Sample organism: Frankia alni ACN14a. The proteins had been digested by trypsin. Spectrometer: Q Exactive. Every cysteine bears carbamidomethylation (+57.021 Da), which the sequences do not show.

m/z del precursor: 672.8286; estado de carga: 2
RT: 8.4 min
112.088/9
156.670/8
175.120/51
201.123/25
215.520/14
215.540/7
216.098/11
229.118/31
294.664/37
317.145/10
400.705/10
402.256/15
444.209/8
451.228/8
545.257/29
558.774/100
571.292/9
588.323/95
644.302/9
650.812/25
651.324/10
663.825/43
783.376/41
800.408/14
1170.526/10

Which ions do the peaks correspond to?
{"y1 +R": 175.120, "y3 +AR": 402.256, "y5 +GE": 588.323, "y7 +PD": 800.408, "y7++": 400.705, "y8++ +T": 451.228, "y10++ +SQ": 558.774, "b2 +VE": 229.118, "b4 +SQ": 444.209, "b5 +T": 545.257, "y5-NH3": 571.292, "y7-NH3": 783.376, "a2": 201.123, "precursor-H2O++": 663.825, "internal-SQ": 216.098, "internal-SQT": 317.145, "Imm-R-NH3": 112.088}

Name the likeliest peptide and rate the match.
{"VESQTPDGEARR": "99%"}

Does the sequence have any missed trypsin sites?
Missed sites: 1, after R11.